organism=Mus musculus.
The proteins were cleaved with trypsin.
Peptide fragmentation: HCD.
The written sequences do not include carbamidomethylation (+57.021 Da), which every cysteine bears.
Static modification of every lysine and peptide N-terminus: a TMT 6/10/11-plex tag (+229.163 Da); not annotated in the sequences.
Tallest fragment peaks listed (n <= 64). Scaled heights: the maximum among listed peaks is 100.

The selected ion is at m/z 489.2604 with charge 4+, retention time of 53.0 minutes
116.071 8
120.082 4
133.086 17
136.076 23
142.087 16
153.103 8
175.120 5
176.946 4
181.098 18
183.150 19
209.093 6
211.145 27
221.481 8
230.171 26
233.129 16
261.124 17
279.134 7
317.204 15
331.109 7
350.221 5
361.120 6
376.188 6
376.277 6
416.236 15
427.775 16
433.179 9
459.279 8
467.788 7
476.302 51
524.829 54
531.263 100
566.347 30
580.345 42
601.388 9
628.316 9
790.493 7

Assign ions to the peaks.
376.277,y1 +K
601.388,y3 +PQ
427.775,y5^2+ +PR
476.302,y6^2+ +P
524.829,y7^2+ +P
350.221,y7^3+
416.236,b2 +GE
531.263,b3 +D
628.316,b4 +P
467.788,y6-NH3^2+
566.347,y8-H3PO4^2+
230.171,cleaved tag

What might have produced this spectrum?
GEDPPT(+79.97)PPPRPQK
Match confidence: 0.99